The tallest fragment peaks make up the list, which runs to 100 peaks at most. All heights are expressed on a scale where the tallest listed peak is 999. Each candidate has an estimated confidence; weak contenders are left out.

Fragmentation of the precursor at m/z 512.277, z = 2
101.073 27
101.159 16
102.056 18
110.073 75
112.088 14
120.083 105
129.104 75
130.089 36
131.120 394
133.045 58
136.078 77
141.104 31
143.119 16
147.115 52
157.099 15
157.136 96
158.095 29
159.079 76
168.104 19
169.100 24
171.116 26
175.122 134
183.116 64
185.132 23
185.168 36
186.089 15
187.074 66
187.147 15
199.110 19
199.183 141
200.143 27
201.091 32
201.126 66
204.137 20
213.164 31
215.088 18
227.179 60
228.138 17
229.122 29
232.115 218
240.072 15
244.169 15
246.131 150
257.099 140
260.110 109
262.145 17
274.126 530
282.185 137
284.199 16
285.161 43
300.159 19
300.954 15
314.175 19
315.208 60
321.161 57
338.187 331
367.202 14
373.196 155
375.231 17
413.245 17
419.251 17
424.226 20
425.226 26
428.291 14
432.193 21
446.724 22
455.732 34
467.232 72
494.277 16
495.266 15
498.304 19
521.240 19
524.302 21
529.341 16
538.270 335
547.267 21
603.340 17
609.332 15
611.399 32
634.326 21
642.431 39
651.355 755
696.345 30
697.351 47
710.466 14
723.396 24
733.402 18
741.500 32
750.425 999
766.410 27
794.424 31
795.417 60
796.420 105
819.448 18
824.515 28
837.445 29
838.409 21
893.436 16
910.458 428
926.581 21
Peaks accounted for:
175.122  y1
338.187  y2
467.232  y3
538.270  y4
651.355  y5
750.425  y6
910.458  y7
455.732  y7++
274.126  b2
373.196  b3
158.095  y1-NH3
321.161  y2-NH3
521.240  y4-NH3
634.326  y5-NH3
733.402  y6-NH3
367.202  y6-NH3++
893.436  y7-NH3
446.724  y7-H2O++
246.131  a2
157.136  LA-CO internal
185.132  LA internal
185.168  VL-CO internal
201.091  AE internal
213.164  VL internal
232.115  C(cam)V-CO internal
260.110  C(cam)V internal
284.199  VLA internal
314.175  LAE internal
413.245  VLAE internal
102.056  imm(E)
112.088  imm(R-NH3)
133.045  imm(C(cam))
136.078  imm(Y)
Peptide: IC(cam)VLAEYR (very high)
Mods: carbamidomethylation on C2 | Calculated mass: 1022.5219 Da | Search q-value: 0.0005 | Residues whose order the peaks leave open: none
Probable co-eluting peptide: DAAYDIIDK (2+), giving y1 147.115, b2 187.074, y2 262.145, y3 375.231, y5 603.340, y6 766.410, y7 837.445

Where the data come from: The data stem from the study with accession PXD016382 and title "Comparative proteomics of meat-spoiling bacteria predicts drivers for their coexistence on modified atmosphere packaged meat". Sample conditions: material: bacterial cells; medium: meat simulation medium; time: exponential growth phase. The protease here was trypsin. Acquired on Q Exactive HF-X with HCD.